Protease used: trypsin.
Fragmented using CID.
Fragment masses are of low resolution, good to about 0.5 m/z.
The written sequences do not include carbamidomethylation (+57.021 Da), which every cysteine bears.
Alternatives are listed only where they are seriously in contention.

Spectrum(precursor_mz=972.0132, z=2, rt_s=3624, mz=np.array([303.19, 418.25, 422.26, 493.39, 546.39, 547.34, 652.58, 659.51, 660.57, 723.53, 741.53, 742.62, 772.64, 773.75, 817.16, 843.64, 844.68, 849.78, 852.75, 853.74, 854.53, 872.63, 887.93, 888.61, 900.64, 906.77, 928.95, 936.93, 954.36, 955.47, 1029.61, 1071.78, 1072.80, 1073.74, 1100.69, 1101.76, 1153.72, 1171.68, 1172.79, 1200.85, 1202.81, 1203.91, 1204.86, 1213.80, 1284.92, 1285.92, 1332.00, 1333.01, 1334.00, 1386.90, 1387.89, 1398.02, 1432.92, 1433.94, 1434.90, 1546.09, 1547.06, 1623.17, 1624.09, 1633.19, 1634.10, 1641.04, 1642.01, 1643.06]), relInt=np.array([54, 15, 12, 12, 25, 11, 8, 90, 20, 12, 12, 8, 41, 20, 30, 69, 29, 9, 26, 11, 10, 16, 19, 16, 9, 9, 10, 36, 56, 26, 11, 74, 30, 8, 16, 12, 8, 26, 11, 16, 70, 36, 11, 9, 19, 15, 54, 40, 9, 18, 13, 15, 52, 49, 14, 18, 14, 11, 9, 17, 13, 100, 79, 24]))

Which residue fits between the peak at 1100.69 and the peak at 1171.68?
The residue mass of alanine (A) is 71.04, which matches the gap of 70.99.

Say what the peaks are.
303.19 is y2, 418.25 is y3, 546.39 is y4, 659.51 is y5, 772.64 is y6, 843.64 is y7, 1071.78 is y9, 1202.81 is y10, 1332.00 is y11, 1432.92 is y12, 1546.09 is y13, 817.16 is y14²⁺, 852.75 is y15²⁺, 936.93 is y17²⁺, 741.53 is b8, 872.63 is b9, 1100.69 is b11, 1171.68 is b12, 1284.92 is b13, 1398.02 is b14, 1641.04 is b16, 493.39 is b6-H2O, 723.53 is b8-H2O, 1153.72 is b12-H2O, 547.34 is y4 13C, 660.57 is y5 13C, 844.68 is y7 13C, 1072.80 is y9 13C, 1101.76 is b11 13C, 1172.79 is b12 13C, 1203.91 is y10 13C, 1285.92 is b13 13C, 1333.01 is y11 13C, 1433.94 is y12 13C, 1547.06 is y13 13C, 1642.01 is b16 13C

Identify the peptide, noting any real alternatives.
APAASLTEMVEAILKDQR
Assignment confidence: 99%
Other possibilities: none close

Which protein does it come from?
Malate dehydrogenase (mdh, P49814), residues 233 to 250.

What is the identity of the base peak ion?
Ion b16 is the peak at m/z 1641.04: the first 16 residues (APAASLTEMVEAILKD), charge 1+.

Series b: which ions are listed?
b8, b9, b11, b12, b13, b14 and b16.

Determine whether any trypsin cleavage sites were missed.
After K15; 1 in total.